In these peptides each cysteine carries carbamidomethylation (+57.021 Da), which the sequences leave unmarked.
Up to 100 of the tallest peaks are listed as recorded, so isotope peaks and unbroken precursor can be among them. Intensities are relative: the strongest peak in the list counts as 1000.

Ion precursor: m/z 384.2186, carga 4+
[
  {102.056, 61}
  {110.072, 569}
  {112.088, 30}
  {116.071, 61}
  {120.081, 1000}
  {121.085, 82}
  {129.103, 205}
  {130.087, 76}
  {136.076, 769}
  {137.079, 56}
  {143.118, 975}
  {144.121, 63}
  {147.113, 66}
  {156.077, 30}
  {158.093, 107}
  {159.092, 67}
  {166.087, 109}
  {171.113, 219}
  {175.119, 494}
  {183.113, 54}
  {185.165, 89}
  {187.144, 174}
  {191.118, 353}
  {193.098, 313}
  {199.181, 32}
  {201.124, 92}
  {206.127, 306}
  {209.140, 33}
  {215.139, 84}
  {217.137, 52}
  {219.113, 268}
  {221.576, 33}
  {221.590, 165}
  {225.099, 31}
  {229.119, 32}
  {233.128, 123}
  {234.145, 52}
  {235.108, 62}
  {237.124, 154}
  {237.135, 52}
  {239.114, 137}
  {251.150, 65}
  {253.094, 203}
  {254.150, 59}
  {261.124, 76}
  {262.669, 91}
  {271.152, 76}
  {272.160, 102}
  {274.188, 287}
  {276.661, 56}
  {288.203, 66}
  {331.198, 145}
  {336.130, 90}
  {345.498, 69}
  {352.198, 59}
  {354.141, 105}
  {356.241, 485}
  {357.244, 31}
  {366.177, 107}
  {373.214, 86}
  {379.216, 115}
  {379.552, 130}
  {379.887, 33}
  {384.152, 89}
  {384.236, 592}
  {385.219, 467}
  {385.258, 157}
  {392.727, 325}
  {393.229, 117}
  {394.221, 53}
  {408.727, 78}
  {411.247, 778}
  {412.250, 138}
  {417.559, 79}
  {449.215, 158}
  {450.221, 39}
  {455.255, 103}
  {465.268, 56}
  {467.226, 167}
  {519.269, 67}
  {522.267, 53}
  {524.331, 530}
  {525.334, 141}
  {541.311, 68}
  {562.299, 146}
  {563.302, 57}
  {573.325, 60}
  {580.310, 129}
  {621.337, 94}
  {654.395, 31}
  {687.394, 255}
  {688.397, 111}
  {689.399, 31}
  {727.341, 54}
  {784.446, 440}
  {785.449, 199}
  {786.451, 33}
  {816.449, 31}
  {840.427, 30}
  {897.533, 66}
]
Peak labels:
y1 175.119
y2 274.188
y3 411.247
y3 2+ 206.127
y4 524.331
y4 2+ 262.669
y5 687.394
y6 784.446
y6 2+ 392.727
y7 897.533
y9 3+ 379.216
y10 3+ 417.559
y11 3+ 455.255
b2 171.113
y1-NH3 158.093
y3-NH3 394.221
a2 143.118
internal TI-CO 187.144
internal LD-CO 201.124
internal HV-CO 209.140
internal TI 215.139
internal DH-CO 225.099
internal LD 229.119
internal PY-CO 233.128
internal HV 237.135
internal HT 239.114
internal LH 251.150
internal DH 253.094
internal PY 261.124
internal DHT-H2O 336.130
internal HTI 352.198
internal DHT 354.141
internal LDH 366.177
internal LDHT 467.226
imm(H) 110.072
imm(R-NH3) 112.088
imm(Y) 136.076
imm(Y) isotope 137.079
a2 isotope 144.121
y9 3+ isotope 379.552
y9 3+ 2nd isotope 379.887
y6 2+ isotope 393.229
y3 isotope 412.250
y4 isotope 525.334
y5 isotope 688.397
y5 2nd isotope 689.399
y6 isotope 785.449
y6 2nd isotope 786.451
Proposed sequence: AVLDHTIPYLHVR (0.99)
Calculated monoisotopic mass: 1532.8463 Da
Precursor mass error: -0.7 ppm
From protein: Isovaleryl-CoA dehydrogenase, mitochondrial (IVD, P26440)
Residues whose order the peaks leave open: A1-V2, H5-T6

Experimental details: Sampled organism(s): Homo sapiens. Experimental condition: material: kidney tissue; method: LC-MS/MS, Q Exactive HF. Fragmentation was carried out by HCD.